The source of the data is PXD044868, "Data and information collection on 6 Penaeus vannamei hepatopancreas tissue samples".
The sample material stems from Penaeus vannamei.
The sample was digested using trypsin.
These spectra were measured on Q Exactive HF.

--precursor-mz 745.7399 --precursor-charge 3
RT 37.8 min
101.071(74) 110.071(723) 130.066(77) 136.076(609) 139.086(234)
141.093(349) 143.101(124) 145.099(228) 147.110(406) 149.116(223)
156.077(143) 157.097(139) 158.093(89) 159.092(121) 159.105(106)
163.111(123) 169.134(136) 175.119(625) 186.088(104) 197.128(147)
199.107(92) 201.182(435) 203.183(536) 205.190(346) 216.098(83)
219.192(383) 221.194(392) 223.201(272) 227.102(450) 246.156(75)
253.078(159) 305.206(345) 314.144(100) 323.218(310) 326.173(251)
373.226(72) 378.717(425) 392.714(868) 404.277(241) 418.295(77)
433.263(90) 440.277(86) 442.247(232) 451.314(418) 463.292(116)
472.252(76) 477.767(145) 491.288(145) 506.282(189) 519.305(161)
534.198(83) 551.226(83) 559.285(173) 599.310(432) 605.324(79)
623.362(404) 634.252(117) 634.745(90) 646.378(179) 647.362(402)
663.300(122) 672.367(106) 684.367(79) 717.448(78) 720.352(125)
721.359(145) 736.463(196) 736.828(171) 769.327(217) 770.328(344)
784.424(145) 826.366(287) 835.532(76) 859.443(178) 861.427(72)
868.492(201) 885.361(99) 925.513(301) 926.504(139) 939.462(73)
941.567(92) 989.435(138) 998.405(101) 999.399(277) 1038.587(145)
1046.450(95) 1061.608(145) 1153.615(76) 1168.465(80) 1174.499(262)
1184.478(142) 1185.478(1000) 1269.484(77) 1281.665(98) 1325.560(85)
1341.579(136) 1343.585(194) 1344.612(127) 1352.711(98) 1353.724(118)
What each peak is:
y1: 175.12
y2: 246.16
y4: 472.25
y5: 559.29
y6: 672.37
y8: 868.49
y9: 925.51
y10: 1038.59
y11: 1153.62
y13: 1281.67
y14: 1352.71
b1: 404.28
b2: 519.31
b4: 647.36
b5: 784.42
b5^2: 392.71
b6^2: 442.25
b7^2: 477.77
b8^2: 506.28
b10^2: 599.31
b12^2: 684.37
y1-NH3: 158.09
immonium H: 110.07
y14 13C: 1353.72
Candidate sequences:
1. (itraq8)-VN(deam)AGHVAGADLGPVISPEAR (99%)
Modifications: an iTRAQ 8-plex tag on the N-terminus and deamidation on N2
Calculated mass: 2234.1962 Da
Mass error: +0.7 ppm
Explained intensity: 28%
Source protein: Probable methylmalonate-semialdehyde/malonate-semialdehyde dehydrogenase [acylating], mitochondrial (C7M84_007473, A0A423TC54)
Taxon: Penaeus vannamei